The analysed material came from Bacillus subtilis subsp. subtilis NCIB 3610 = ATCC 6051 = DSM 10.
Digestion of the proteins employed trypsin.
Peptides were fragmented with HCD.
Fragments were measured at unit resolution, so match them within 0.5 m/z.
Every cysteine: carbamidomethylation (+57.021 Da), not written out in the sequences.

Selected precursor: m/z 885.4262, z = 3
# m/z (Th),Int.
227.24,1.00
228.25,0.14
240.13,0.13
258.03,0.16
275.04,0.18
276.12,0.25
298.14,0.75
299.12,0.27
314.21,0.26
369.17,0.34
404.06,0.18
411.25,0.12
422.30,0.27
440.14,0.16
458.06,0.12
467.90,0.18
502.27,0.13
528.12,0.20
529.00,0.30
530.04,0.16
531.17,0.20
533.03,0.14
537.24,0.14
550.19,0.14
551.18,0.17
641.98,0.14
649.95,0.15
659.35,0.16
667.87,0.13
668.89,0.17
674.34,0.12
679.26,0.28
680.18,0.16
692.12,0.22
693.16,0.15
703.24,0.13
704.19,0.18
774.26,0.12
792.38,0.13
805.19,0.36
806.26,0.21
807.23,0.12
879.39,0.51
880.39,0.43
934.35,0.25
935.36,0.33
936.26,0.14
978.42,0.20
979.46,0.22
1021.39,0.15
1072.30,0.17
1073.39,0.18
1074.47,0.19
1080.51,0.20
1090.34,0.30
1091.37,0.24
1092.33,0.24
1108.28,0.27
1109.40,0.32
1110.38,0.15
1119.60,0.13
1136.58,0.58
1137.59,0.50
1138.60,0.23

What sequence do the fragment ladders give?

The neutral mass is 2653.257 Da for the 3+ precursor at m/z 885.4262.

The y series is read from the C-terminus and starts from water plus a proton (19.018):
y2 275.04: +256.02 = a mass that would fit K/Q + K/Q
y3 422.30: +147.26 = F
y4 550.19: +127.89 = K/Q
y5 679.26: +129.07 = E
y6 792.38: +113.12 = L/I
y7 879.39: +87.01 = S
y8 978.42: +99.03 = V
y10 1136.58: +158.16 = possibly A + S, or G + T (order not shown)
Delta (MH+ - last y): 1517.68 = a gap of unknown composition

We read the b series from the N-terminus, starting from a proton (1.007):
b 369.17: +368.16 = a gap of unknown composition
b 529.00: +159.83 = C(+57.02)
b 692.12: +163.12 = Y
b 805.19: +113.07 = L/I
b 934.35: +129.16 = E
b 1021.39: +87.04 = S
b 1108.28: +86.89 = S

Joining the ladders at b 1108.28 and y 1136.58: 410.41 = a gap of unknown composition

The steps fix (368.16 Da)CYLESS(410.41 Da)(158.16 Da)VSLE(K/Q)F(256.02 Da), where a mass stands for residues that they leave open. Read L as L or I.

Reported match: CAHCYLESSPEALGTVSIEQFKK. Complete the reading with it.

Gap 368.16 -> C(cam)AH (368.127)
Gap 410.41 -> PEAL (410.217)
Gap 158.16 -> GT (158.069)
Gap 256.02 -> KK (256.190)
Calculated mass 2653.252 Da; observed 2653.257 Da.

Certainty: high, 99%
Annotation:
275.04,y2 +KK
422.30,y3 +F
550.19,y4 +Q
679.26,y5 +E
792.38,y6 +I
879.39,y7 +S
978.42,y8 +V
1136.58,y10 +GT
369.17,b3 +CAH
529.00,b4 +C
692.12,b5 +Y
805.19,b6 +L
934.35,b7 +E
1021.39,b8 +S
1108.28,b9 +S
667.87,b11^2+ +PE
703.24,b12^2+ +A
1090.34,b9-H2O
979.46,b18-H2O^2+
774.26,y14^2+ or y6-H2O
680.18,y5 13C
806.26,b6 13C
1091.37,b9-H2O 13C
1137.59,y10 13C